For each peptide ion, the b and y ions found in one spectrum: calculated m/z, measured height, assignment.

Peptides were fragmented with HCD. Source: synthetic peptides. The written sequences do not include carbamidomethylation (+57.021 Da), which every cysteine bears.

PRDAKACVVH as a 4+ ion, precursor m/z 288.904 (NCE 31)
(127.584, 3) b_2^2+; (156.077, 100) y_1; (185.098, 8) b_3^2+; (220.616, 2) b_4^2+; (254.161, 7) b_2; (255.145, 29) y_2; (257.626, 1) y_4^2+; (284.664, 4) b_5^2+; (320.182, 6) b_6^2+; (352.519, 7) y_9^3+;
(354.214, 6) y_3; (357.192, 3) y_6^2+; (369.188, 13) b_3; (392.710, 1) y_7^2+; (400.198, 3) b_7^2+; (440.225, 10) b_4; (514.244, 5) y_4; (568.320, 4) b_5; (585.281, 6) y_5; (639.357, 1) b_6

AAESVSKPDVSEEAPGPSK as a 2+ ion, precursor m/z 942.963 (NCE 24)
(143.081, 3) b_2; (147.113, 1) y_1; (272.124, 5) b_3; (331.198, 6) y_3; (359.156, 9) b_4; (388.219, 5) y_4; (458.225, 16) b_5; (485.272, 71) y_5; (545.257, 14) b_6; (556.309, 21) y_6;
(670.838, 6) y_13^2+; (673.352, 21) b_7; (685.352, 6) y_7; (714.354, 11) y_14^2+; (763.888, 4) y_15^2+; (807.404, 16) y_16^2+; (814.394, 2) y_8; (869.910, 2) b_18^2+; (871.926, 6) y_17^2+; (885.431, 9) b_9;
(901.426, 9) y_9; (907.444, 1) y_18^2+; (984.500, 6) b_10; (1000.495, 8) y_10; (1071.532, 1) b_11; (1115.521, 2) y_11; (1200.574, 3) b_12; (1212.574, 100) y_12; (1329.617, 9) b_13; (1340.669, 6) y_13;
(1400.654, 28) b_14; (1427.701, 18) y_14; (1554.728, 4) b_16; (1613.802, 1) y_16

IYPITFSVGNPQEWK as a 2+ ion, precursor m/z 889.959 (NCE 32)
(147.113, 9) y_1; (277.155, 39) b_2; (333.192, 32) y_2; (374.207, 22) b_3; (487.292, 3) b_4; (588.339, 2) b_5; (590.293, 3) y_4; (687.346, 83) y_5; (735.408, 2) b_6; (751.886, 33) y_13^2+;
(801.389, 18) y_6; (833.417, 10) y_14^2+; (858.410, 85) y_7; (957.479, 34) y_8; (1044.511, 67) y_9; (1191.579, 54) y_10; (1292.627, 100) y_11; (1405.711, 14) y_12; (1502.764, 31) y_13

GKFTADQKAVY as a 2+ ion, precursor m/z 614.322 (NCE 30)
(182.081, 38) y_1; (186.124, 100) b_2; (281.150, 30) y_2; (333.192, 31) b_3; (434.240, 15) b_4; (438.732, 6) b_8^2+; (474.251, 63) b_9^2+; (480.282, 14) y_4; (505.277, 18) b_5; (523.785, 72) b_10^2+;
(585.811, 6) y_10^2+; (608.340, 14) y_5; (620.304, 21) b_6; (723.367, 13) y_6; (748.362, 11) b_7; (794.404, 19) y_7; (876.457, 18) b_8; (895.452, 32) y_8; (947.495, 28) b_9; (1042.520, 40) y_9

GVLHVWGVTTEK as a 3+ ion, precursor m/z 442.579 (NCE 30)
(147.113, 20) y_1; (157.097, 27) b_2; (239.629, 8) y_4^2+; (276.155, 26) y_2; (377.203, 36) y_3; (407.240, 17) b_4; (460.248, 11) y_8^2+; (478.251, 100) y_4; (506.309, 22) b_5; (528.777, 44) y_9^2+;
(577.319, 18) y_5; (585.319, 40) y_10^2+; (634.341, 56) y_6; (692.388, 10) b_6; (749.409, 60) b_7; (820.420, 48) y_7; (848.478, 3) b_8; (919.488, 57) y_8

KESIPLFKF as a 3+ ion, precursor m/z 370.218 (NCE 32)
(166.086, 100) y_1; (258.145, 5) b_2; (294.181, 8) y_2; (326.197, 2) y_5^2+; (345.177, 3) b_3; (441.250, 4) y_3; (458.261, 9) b_4; (554.334, 3) y_4; (651.386, 1) y_5

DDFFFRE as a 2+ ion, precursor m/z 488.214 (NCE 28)
(148.060, 3) y_1; (231.061, 34) b_2; (299.653, 2) y_4^2+; (304.162, 10) y_2; (373.187, 11) y_5^2+; (378.130, 14) b_3; (451.230, 78) y_3; (525.198, 1) b_4; (598.298, 100) y_4; (745.367, 51) y_5;
(828.367, 1) b_6; (860.394, 2) y_6

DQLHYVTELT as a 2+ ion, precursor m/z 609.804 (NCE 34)
(120.066, 100) y_1; (233.150, 45) y_2; (244.093, 31) b_2; (357.177, 6) b_3; (362.192, 2) y_3; (378.687, 2) b_6^2+; (429.211, 6) b_7^2+; (463.240, 1) y_4; (493.733, 3) b_8^2+; (494.236, 54) b_4;
(657.299, 46) b_5; (725.372, 3) y_6; (756.367, 38) b_6; (857.415, 14) b_7; (986.458, 37) b_8; (1099.542, 4) b_9

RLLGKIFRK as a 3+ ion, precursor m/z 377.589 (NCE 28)
(147.113, 3) y_1; (225.645, 2) y_3^2+; (270.192, 17) b_2; (282.187, 21) y_4^2+; (284.700, 3) b_5^2+; (303.214, 6) y_2; (341.242, 19) b_6^2+; (346.234, 4) y_5^2+; (374.745, 3) y_6^2+; (383.277, 22) b_3;
(431.287, 2) y_7^2+; (440.298, 63) b_4; (450.282, 100) y_3; (487.829, 1) y_8^2+; (492.827, 3) b_8^2+; (563.366, 70) y_4; (568.393, 72) b_5; (691.461, 3) y_5; (748.483, 5) y_6; (861.567, 1) y_7